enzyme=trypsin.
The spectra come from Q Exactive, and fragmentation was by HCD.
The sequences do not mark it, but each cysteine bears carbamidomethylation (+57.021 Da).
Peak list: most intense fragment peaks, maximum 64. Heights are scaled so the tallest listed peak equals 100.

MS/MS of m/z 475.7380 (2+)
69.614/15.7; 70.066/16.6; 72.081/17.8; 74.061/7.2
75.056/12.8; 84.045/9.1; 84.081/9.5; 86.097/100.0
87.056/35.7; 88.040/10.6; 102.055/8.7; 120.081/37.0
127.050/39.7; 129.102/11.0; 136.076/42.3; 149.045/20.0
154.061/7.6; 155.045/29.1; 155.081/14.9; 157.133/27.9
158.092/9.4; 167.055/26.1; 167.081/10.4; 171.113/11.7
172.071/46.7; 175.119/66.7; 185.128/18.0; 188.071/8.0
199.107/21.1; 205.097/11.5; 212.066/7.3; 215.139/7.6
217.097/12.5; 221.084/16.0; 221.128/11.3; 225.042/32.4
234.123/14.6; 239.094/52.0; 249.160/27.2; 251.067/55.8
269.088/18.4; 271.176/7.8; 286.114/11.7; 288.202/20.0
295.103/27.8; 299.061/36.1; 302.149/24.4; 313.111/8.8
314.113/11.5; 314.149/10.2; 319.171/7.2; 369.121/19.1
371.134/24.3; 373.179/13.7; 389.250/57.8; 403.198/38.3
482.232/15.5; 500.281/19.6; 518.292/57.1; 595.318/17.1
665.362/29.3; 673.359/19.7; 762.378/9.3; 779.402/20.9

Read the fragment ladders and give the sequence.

The precursor sits at m/z 475.7380 with charge 2+, so the neutral mass is 949.461 Da.

y ladder, starting at 19.018 for water plus a proton, read from the C-terminus:
y1 175.119: +156.101 = R
y2 288.202: +113.083 = L/I
y3 389.250: +101.048 = T
y4 518.292: +129.042 = E
y5 665.362: +147.070 = F
y6 779.402: +114.040 = N
From the final y ion to the full peptide (MH+): 171.07 = perhaps G + N (order unknown)

From the N-terminus, the b series, with one proton (1.007) as its origin:
b2 172.071: +171.064 = perhaps G + N (order unknown)
b3 286.114: +114.043 = N

Putting the steps together: [171.064]NFETLR. This is not a full sequence. L stands for leucine or isoleucine, which have the same mass.

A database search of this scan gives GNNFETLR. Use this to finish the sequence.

GN accounts for the 171.064 gap (calc. 171.064).
Peptide mass: 949.462 Da (calculated).

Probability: 0.99
Matched peaks:
imm. T: 74.061
imm. E-H2O: 84.045
imm. L/I: 86.097
imm. N: 87.056
imm. E: 102.055
imm. F: 120.081
b2-H2O: 154.061
b2-NH3: 155.045
y1-NH3: 158.092
b2: 172.071
y1: 175.119
b3-NH3: 269.088
y2-NH3: 271.176
b3: 286.114
y2: 288.202
y3: 389.250
y4-H2O: 500.281
y4: 518.292
y5: 665.362
y6-NH3: 762.378
y6: 779.402